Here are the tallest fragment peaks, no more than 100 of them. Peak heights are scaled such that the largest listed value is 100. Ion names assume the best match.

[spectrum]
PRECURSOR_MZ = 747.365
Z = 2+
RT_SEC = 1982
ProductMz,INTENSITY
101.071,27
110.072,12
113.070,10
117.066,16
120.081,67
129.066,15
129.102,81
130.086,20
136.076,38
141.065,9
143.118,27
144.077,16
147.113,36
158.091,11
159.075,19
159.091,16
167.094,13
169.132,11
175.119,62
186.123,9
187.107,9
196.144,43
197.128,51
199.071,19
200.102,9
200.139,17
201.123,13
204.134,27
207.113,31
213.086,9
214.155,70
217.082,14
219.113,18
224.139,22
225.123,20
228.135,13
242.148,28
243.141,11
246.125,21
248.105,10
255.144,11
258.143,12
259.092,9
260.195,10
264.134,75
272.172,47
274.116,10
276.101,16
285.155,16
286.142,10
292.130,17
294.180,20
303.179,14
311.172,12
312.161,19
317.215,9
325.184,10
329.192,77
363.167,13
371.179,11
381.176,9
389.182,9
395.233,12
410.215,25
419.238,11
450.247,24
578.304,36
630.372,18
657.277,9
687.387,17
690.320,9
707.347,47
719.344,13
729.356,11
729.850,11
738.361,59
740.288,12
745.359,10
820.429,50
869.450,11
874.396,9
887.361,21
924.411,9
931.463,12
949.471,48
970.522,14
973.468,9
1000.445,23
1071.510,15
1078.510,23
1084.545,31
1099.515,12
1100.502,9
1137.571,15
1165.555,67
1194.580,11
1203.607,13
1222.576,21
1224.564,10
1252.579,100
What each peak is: 175.119 -> y1, 303.179 -> y2, 450.247 -> y3, 578.304 -> y4, 707.347 -> y5, 820.429 -> y6, 949.471 -> y7, 1078.510 -> y8, 1165.555 -> y9, 1252.579 -> y10, 242.148 -> b2, 158.091 -> y1-NH3, 690.320 -> y5-NH3, 931.463 -> y7-H2O, 224.139 -> b2-H2O, 225.123 -> b2-NH3, 311.172 -> b3-H2O, 312.161 -> b3-NH3, 657.277 -> b6-NH3, 101.071 -> a1, 214.155 -> a2, 738.361 -> precursor-H2O^2+, 120.081 -> imm(F)
Best hit: QLSSEELEQFQR
Reliability: 99%
Molecular formula: C63H100N18O24 | Calculated mass: 1492.7158 Da | Explained intensity: 37% | Observed mass: 1492.715 Da | Order not shown by the fragments: Q1-L2

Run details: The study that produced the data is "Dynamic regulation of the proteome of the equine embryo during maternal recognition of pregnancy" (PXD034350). This one is from Equus caballus. The study examines how the proteome and transcriptome of the equine embryo change during maternal recognition of pregnancy. Embryos were collected by uterine flushing from mares on days 10 to 13 after ovulation, and proteins were compared mainly between small (≤5 mm) and large (≥7 mm) embryos. Recorded for this sample: material: embryo (conceptus). Protein digestion was performed with trypsin. Instrument = Q Exactive HF; fragmentation = HCD.